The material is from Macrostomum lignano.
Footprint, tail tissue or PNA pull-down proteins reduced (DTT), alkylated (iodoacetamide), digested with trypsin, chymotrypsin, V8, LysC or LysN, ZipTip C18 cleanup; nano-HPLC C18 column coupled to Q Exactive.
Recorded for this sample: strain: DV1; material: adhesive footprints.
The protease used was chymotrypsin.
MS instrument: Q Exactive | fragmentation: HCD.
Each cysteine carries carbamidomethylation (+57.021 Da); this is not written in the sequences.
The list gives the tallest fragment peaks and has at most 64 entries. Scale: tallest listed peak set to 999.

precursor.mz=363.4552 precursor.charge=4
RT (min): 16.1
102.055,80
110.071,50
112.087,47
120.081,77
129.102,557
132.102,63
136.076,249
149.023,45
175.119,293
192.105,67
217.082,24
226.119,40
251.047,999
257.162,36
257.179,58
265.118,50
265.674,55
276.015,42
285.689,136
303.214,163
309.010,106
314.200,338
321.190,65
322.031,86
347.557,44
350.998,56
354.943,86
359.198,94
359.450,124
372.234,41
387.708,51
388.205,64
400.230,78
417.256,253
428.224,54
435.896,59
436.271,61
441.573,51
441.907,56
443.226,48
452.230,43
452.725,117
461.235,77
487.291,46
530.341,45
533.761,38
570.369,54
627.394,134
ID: KKKYEDEINKR
Confidence: 0.99
Mods: none; Molecular formula: C63H107N19O20; Mass error: -1.6 ppm; Explained intensity: 49%; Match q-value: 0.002; From protein: Keratin, type II cytoskeletal 2 epidermal (KRT2, P35908); Residues whose order the peaks leave open: D6-E7
What each peak is: 175.12 y1 +R | 303.21 y2 +K | 417.26 y3 +N | 530.34 y4 +I | 265.67 y4^2+ | 387.71 y6^2+ +DE | 452.23 y7^2+ +E | 533.76 y8^2+ +Y | 441.57 y10^3+ +KK | 129.10 b2^2+ +KK | 461.24 b7^2+ | 400.23 y3-NH3 | 257.16 y4-NH3^2+ | 321.19 y5-H2O^2+ | 443.23 y7-H2O^2+ | 388.21 b6-NH3^2+ | 452.73 b7-NH3^2+ | 359.20 precursor-NH3^4+ | 102.06 immonium E | 112.09 immonium R-NH3 | 136.08 immonium Y | 359.45 precursor-NH3^4+ iso1 | 441.91 y10^3+ iso1